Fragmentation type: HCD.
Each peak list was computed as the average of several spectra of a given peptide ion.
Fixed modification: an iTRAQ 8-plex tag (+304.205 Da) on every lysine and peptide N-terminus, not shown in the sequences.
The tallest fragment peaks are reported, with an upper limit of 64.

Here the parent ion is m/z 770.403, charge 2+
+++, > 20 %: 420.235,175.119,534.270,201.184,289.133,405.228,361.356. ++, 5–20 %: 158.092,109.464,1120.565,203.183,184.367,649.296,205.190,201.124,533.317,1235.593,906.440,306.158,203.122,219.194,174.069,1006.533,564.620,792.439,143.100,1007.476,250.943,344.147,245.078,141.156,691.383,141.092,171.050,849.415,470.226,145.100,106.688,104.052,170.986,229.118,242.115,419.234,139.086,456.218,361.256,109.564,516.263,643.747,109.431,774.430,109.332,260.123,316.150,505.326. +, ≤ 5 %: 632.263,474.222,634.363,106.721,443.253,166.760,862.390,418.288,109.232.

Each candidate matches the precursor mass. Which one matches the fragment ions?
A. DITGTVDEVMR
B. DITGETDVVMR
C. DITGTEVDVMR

A

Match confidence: firm, 99%
Assignments:
104.052	M immonium
158.092	y1-NH3
175.119	y1
201.124	int. TV
229.118	int. EV
242.115	int. TGT-H2O
245.078	int. DE
260.123	int. TGT
289.133	y2-NH3
306.158	y2
316.150	y5-H2O^2+
344.147	int. VDE
405.228	y3
420.235	b1
505.326	a2
516.263	y4-H2O
533.317	b2
534.270	y4
632.263	y5-NH3
634.363	b3
649.296	y5
691.383	b4
774.430	b5-H2O
792.439	b5
849.415	y7
906.440	y8
1006.533	b7
1007.476	y9
1120.565	y10